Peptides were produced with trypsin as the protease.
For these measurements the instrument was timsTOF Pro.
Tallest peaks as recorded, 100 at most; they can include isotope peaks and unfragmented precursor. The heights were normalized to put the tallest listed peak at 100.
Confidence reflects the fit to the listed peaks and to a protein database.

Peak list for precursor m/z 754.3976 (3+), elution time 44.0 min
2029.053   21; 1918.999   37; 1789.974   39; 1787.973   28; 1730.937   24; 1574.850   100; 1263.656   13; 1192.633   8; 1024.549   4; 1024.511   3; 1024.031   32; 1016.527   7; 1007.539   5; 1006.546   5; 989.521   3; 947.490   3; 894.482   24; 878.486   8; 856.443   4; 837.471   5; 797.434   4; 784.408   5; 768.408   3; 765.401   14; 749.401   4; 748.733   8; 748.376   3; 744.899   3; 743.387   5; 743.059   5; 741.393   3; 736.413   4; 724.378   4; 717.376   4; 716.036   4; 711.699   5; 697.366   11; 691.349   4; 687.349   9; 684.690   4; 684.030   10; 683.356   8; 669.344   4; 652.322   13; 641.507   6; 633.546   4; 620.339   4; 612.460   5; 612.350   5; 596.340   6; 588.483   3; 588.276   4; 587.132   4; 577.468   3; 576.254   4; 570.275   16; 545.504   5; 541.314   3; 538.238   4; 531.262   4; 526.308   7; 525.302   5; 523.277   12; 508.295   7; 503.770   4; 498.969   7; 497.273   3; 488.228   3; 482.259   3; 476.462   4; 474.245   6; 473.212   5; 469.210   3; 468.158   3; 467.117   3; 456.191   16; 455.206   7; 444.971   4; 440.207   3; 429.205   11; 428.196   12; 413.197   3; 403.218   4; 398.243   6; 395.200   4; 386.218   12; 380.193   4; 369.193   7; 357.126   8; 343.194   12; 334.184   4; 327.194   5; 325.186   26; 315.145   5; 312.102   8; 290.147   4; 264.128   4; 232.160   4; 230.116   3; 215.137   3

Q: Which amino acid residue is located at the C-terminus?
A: Arginine [R].

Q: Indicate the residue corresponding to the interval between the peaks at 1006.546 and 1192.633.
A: Gap 186.087: tryptophan (W), residue mass 186.079.

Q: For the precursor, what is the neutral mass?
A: The calculation (m/z − 1.00728) × 3 returns 2260.171 Da.

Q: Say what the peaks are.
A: b2 = 215.14; int. TQ = 230.12; int. WQ = 315.15; b3-18 = 325.19; b3 = 343.19; y3-17 = 369.19; int. IEH = 380.19; y3 = 386.22; b4 = 474.25; y8^2 = 503.77; y4 = 523.28; b5 = 531.26; int. WQII = 541.31; b6-18 = 570.28; b6 = 588.28; y5 = 652.32; b7-18 = 669.34; b7 = 687.35; int. PTIAWQ = 697.37; y6-17 = 748.38; precursor-17^3 = 748.73; y6 = 765.40; b8 = 784.41; y14^2 = 837.47; y7 = 878.49; y16^2 = 894.48; y8-17 = 989.52; y8 = 1006.55; y18^2 = 1024.03; y9 = 1192.63; y10 = 1263.66; y13 = 1574.85; y15 = 1730.94; y16 = 1787.97; y17 = 1919.00; y18-18 = 2029.05

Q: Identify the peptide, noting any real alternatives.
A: LTQMGGVPTIAWQIIEHPNR
Probability correct: 99%

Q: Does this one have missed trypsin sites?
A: No.